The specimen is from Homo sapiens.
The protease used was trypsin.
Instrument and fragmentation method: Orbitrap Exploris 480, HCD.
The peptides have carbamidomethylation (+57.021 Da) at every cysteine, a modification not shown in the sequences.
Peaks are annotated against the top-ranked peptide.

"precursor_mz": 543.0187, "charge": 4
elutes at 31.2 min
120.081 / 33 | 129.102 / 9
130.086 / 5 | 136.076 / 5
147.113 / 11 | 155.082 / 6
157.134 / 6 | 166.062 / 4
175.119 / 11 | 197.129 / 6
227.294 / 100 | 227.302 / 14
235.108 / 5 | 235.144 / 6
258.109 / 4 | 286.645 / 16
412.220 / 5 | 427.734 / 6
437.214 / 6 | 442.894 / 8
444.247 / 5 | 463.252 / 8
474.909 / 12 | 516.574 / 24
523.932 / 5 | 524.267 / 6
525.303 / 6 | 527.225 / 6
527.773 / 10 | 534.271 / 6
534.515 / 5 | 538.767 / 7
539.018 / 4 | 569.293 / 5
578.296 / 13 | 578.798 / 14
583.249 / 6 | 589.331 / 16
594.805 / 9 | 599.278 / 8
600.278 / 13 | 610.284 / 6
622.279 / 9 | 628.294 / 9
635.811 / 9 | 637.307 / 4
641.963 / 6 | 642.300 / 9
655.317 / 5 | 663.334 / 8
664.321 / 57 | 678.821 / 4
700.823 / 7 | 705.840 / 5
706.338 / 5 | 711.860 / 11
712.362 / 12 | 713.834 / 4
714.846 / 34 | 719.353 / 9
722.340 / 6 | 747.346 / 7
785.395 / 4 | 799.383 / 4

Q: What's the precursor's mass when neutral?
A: M = (m/z − 1.00728) × 4 = 2168.046 Da.

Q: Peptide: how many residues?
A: Number of residues: 19.

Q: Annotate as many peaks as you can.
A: 664.321 is y12²⁺ | 714.846 is y13²⁺ | 578.798 is y10²⁺ isotope | 578.296 is y10²⁺ | 175.119 is y1 | 527.773 is y9²⁺ | 635.811 is y11²⁺ | 628.294 is b5 | 463.252 is y8²⁺ | 538.767 is precursor-NH3⁴⁺ | 427.734 is y7²⁺ | 610.284 is b5-H2O | 706.338 is y13-NH3²⁺ | 655.317 is y12-H2O²⁺ | 705.840 is y13-H2O²⁺ | 569.293 is y10-H2O²⁺ | 539.018 is precursor-NH3⁴⁺ isotope

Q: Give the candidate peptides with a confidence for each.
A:
#1 QIQEEITGN(deam)TEALSGRHER (very high)

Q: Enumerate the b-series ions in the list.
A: b5.

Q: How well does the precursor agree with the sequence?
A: Referenced to the computed m/z of 543.0187, the error is 0.0 ppm.

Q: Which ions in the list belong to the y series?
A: y1, y7, y8, y9, y10, y11, y12 and y13.